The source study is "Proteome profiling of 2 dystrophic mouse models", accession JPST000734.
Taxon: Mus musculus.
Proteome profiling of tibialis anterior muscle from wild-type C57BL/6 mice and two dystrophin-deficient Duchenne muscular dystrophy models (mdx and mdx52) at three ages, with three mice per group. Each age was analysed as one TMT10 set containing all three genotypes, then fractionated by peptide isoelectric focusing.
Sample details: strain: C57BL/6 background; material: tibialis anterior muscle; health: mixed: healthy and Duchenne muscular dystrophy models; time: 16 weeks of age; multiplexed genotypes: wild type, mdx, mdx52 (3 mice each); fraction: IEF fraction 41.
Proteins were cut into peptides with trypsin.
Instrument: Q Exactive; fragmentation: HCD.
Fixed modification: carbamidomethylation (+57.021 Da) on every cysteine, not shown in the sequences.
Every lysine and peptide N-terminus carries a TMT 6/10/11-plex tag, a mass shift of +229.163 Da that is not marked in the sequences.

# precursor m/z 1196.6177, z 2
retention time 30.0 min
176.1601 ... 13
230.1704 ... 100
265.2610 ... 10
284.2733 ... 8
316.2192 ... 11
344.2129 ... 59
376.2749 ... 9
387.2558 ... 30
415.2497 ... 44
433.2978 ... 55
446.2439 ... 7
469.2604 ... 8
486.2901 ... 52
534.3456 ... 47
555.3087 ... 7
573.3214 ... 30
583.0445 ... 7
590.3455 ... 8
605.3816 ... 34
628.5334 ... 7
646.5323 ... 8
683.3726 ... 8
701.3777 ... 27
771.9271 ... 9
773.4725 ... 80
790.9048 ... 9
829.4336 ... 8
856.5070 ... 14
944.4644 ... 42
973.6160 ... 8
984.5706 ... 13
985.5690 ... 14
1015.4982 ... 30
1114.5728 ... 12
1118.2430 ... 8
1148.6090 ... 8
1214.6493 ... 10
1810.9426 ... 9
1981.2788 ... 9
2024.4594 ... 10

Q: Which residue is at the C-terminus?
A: Lysine [K].

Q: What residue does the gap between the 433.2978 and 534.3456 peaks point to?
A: The difference is 101.0478, which corresponds to threonine (T), residue mass 101.0477.

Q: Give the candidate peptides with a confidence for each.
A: NAASQQDAVTEGAM[+15.9949]PAATGK - 0.99

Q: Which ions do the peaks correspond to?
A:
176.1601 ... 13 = ?
230.1704 ... 100 = whole tag
265.2610 ... 10 = ?
284.2733 ... 8 = ?
316.2192 ... 11 = a1
344.2129 ... 59 = b1
376.2749 ... 9 = y1
387.2558 ... 30 = a2
415.2497 ... 44 = b2
433.2978 ... 55 = y2
446.2439 ... 7 = ?
469.2604 ... 8 = b3-NH3
486.2901 ... 52 = b3
534.3456 ... 47 = y3
555.3087 ... 7 = b4-H2O
573.3214 ... 30 = b4
583.0445 ... 7 = ?
590.3455 ... 8 = ?
605.3816 ... 34 = y4
628.5334 ... 7 = ?
646.5323 ... 8 = ?
683.3726 ... 8 = b5-H2O
701.3777 ... 27 = b5
771.9271 ... 9 = ?
773.4725 ... 80 = y6
790.9048 ... 9 = ?
829.4336 ... 8 = b6
856.5070 ... 14 = y7-CH4SO
944.4644 ... 42 = b7
973.6160 ... 8 = ?
984.5706 ... 13 = y9-CH4SO
985.5690 ... 14 = y9-CH4SO isotope
1015.4982 ... 30 = b8
1114.5728 ... 12 = b9
1118.2430 ... 8 = ?
1148.6090 ... 8 = ?
1214.6493 ... 10 = ?
1810.9426 ... 9 = ?
1981.2788 ... 9 = ?
2024.4594 ... 10 = ?

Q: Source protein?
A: Myb-binding protein 1A (Mybbp1a, Q7TPV4), residues 1195 to 1214.

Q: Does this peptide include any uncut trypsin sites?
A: No missed cleavages.